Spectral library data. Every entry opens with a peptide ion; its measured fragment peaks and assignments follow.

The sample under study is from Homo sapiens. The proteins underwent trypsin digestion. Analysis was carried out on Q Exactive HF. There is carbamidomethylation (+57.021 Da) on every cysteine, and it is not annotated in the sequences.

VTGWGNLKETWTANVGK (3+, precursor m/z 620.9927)
128.107   0.543
129.102   0.770 y1-H2O
130.065   0.168
130.086   0.290 y1-NH3
132.081   0.079
136.076   0.280
138.091   0.178
147.112   0.361 y1
155.117   0.088
159.091   0.625 imm W
173.128   1.000 a2
175.119   0.074
178.053   0.068
183.112   0.167 b2-H2O
183.149   0.094
185.165   0.095
186.123   0.271 y2-H2O
187.087   0.073
201.123   0.560 b2
204.134   0.977 y2
210.024   0.419
216.114   0.167 int GW-CO
240.135   0.249 b3-H2O
244.107   0.199 int GW
272.170   0.212
285.156   0.095 int GNL
303.202   0.209 y3
308.169   0.067
317.217   0.094
400.217   0.071 y4-NH3
417.243   0.274 y4
425.206   0.101
488.282   0.306 y5
493.808   0.089
532.307   0.375
538.298   0.074
589.330   0.594 y6
602.274   0.063
608.280   0.158
629.306   0.066
643.342   0.090
661.348   0.213
696.361   0.067
709.379   0.364 y13++
718.235   0.076
775.414   0.311 y7
793.343   0.250
794.359   0.066
802.412   0.073 y14++
802.913   0.193
808.419   0.251
812.392   0.067
822.414   0.165 y15-NH3++
826.976   0.065
830.924   0.723 y15++
876.446   0.332 y8
881.449   0.373 y16++
886.446   0.097
985.486   0.066
986.607   0.271
1005.495   0.542 y9
1116.549   0.090
1133.599   0.302 y10
1246.669   0.095 y11
How sure: 99%